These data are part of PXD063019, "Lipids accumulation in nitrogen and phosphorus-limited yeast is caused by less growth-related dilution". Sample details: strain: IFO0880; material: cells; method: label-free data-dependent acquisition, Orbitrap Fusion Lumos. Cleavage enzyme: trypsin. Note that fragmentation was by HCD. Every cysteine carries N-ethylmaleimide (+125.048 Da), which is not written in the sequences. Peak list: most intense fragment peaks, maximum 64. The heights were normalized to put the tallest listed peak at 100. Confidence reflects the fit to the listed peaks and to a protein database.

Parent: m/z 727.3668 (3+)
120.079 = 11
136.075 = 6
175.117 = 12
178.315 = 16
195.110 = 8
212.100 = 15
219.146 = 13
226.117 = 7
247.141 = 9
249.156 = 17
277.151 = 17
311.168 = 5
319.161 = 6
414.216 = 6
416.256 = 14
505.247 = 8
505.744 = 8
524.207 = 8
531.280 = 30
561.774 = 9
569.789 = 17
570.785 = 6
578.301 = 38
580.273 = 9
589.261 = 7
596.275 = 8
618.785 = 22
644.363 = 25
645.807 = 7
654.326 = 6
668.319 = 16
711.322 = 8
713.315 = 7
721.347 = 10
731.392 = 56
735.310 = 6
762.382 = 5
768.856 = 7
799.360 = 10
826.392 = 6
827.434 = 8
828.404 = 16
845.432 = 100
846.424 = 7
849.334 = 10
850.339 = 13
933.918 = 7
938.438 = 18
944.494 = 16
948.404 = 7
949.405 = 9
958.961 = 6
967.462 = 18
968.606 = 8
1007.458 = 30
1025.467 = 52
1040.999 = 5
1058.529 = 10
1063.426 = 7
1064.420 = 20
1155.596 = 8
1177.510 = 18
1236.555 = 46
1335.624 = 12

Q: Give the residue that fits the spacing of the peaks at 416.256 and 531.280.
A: Here the gap is 115.024, a match for aspartate (D) with its residue mass of 115.027.

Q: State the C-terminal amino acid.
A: R (arginine).

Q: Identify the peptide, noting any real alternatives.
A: VFCVHGGLSPNVNSLDQIR, near certain

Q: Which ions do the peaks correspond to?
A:
175.117	y1
416.256	y3
531.280	y4
644.363	y5
731.392	y6
845.432	y7
944.494	y8
1155.596	y10
578.301	y10(2+)
967.462	y17(2+)
1040.999	y18(2+)
247.141	b2
711.322	b5
938.438	b8
1025.467	b9
1236.555	b11
618.785	b11(2+)
1335.624	b12
668.319	b12(2+)
768.856	b14(2+)
827.434	y7-H2O
828.404	y7-NH3
414.216	y7-H2O(2+)
569.789	y10-NH3(2+)
958.961	y17-NH3(2+)
1007.458	b9-H2O
219.146	a2
721.347	p-H2O(3+)
212.100	int(PN)
311.168	int(PNV)
120.079	Imm-F